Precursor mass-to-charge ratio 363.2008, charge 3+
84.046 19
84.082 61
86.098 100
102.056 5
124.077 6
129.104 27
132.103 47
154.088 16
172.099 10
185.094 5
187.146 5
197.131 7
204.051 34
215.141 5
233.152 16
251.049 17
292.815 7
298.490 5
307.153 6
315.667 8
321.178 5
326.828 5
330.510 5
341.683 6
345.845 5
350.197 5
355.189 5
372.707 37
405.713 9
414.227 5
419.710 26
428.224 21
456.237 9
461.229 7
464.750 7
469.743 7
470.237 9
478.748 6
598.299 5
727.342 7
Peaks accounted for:
132.103  y1
233.152  y2
315.667  b5(2+)
428.224  b7(2+)
478.748  b8(2+)
215.141  y2-H2O
185.094  b3-H2O(2+)
307.153  b5-NH3(2+)
355.189  b6-H2O(2+)
419.710  b7-NH3(2+)
469.743  b8-H2O(2+)
470.237  b8-NH3(2+)
84.046  imm(E-H2O)
84.082  imm(K-NH3)
86.098  imm(L/I)
102.056  imm(E)
Peptide: KEERSPQTL
Assignment confidence: probable, 90%
Not ruled out: -
Mods: none
Monoisotopic mass: 1086.5669 Da
Error: +12.5 ppm
Intensity explained: 58%
Cleavages seen: 3 of 8
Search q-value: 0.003
Measured neutral mass: 1086.581 Da
Order not shown by the fragments: K1-S5, P6-Q7

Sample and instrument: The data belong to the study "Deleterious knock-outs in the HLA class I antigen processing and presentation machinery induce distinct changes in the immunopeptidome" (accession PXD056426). Sample source (organism): Homo sapiens. The sample: strain: HAP1; material: cultured cells; extract: HLA class I immunopeptides (W6/32 immunoprecipitation). Note that the peptides were measured with no protease digestion. Setup: Q Exactive HF, HCD.